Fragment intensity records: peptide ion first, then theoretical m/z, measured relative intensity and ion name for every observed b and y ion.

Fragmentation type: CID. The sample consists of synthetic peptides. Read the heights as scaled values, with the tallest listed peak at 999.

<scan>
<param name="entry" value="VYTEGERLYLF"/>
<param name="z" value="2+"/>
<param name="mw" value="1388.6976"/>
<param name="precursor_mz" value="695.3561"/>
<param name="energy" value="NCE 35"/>
<mzs>263.139 279.170 356.213 364.187 442.234 449.245 474.743 493.229 513.766 550.251 555.318 556.275 564.290 612.817 645.822 679.293 711.419 835.394 840.461 897.483 948.479 1026.526 1111.542 1127.573 1224.626 1290.636</mzs>
<intensities>64 278 1 36 62 3 56 22 2 13 71 346 107 999 44 23 69 88 31 126 235 85 641 214 139 5</intensities>
<assignment>"b2" "y2" "y5²⁺" "b3" "y3" "y7²⁺" "b8²⁺" "b4" "y8²⁺" "b5" "y4" "b9²⁺" "y9²⁺" "b10²⁺" "y10²⁺" "b6" "y5" "b7" "y6" "y7" "b8" "y8" "b9" "y9" "b10" "y10"</assignment>
</scan>

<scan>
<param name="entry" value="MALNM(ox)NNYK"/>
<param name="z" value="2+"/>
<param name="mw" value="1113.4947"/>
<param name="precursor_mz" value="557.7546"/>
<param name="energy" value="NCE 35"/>
<mzs>203.085 310.176 316.169 343.152 400.174 424.219 430.212 456.716 492.234 538.262 577.247 685.297 691.290 799.340 805.333 912.424 968.396 983.461</mzs>
<intensities>216 105 197 6 45 81 60 999 260 189 35 247 21 788 43 513 54 168</intensities>
<assignment>"b2" "y2" "b3" "y5²⁺" "y6²⁺" "y3" "b4" "y7²⁺" "y8²⁺" "y4" "b5" "y5" "b6" "y6" "b7" "y7" "b8" "y8"</assignment>
</scan>

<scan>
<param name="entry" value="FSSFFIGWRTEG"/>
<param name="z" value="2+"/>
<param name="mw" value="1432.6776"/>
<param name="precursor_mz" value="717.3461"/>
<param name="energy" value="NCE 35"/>
<mzs>205.082 235.108 306.130 322.140 353.169 409.711 462.231 469.208 483.246 556.780 600.296 615.309 616.277 643.812 648.310 679.830 705.331 729.361 786.382 818.416 965.484 972.461 1112.552 1128.562 1199.584 1229.610 1286.616</mzs>
<intensities>2 37 67 15 1 5 472 47 17 13 58 44 116 24 311 510 999 84 67 457 282 139 56 197 85 69 9</intensities>
<assignment>"y2" "b2" "y3" "b3" "y6²⁺" "y7²⁺" "y4" "b4" "y8²⁺" "y9²⁺" "y10²⁺" "b10²⁺" "b5" "y11²⁺" "y5" "b11²⁺" "y6" "b6" "b7" "y7" "y8" "b8" "y9" "b9" "y10" "b10" "y11"</assignment>
</scan>